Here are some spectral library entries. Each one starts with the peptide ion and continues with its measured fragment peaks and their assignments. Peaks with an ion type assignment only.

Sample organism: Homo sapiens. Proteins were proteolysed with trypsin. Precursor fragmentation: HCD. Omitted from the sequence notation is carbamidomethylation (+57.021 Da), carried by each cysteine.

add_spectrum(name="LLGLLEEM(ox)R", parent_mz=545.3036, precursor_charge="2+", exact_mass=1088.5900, mzs=np.array([175.120, 199.181, 227.175, 258.155, 284.198, 347.164, 451.197, 516.243, 580.238, 629.326, 693.324, 799.432, 806.402, 863.430]), intensities=np.array([11.2, 92.7, 27.6, 7.5, 51.0, 7.6, 10.7, 12.7, 25.5, 27.4, 40.7, 100.0, 9.6, 85.2]), label=["y(1)", "a(2)", "b(2)", "y(2)-CH4SO", "b(3)", "y(5)++", "y(3)", "y(4)-CH4SO", "y(4)", "y(5)-CH4SO", "y(5)", "y(7)-CH4SO", "y(6)", "y(7)"])
How sure: high

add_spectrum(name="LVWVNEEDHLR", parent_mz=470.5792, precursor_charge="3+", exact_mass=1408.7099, mzs=np.array([110.072, 159.092, 175.119, 185.165, 213.161, 425.261, 456.711, 540.286, 590.772, 599.289, 669.329, 798.372, 895.394, 912.418, 1011.480]), intensities=np.array([24.9, 75.4, 46.3, 100.0, 27.1, 21.8, 20.6, 11.5, 27.6, 10.2, 20.0, 17.3, 16.0, 93.8, 30.7]), label=["imm(H)", "imm(W)", "y(1)", "a(2)", "b(2)", "y(3)", "y(7)++", "y(4)", "y(9)-NH3++", "y(9)++", "y(5)", "y(6)", "y(7)-NH3", "y(7)", "y(8)"])
How sure: high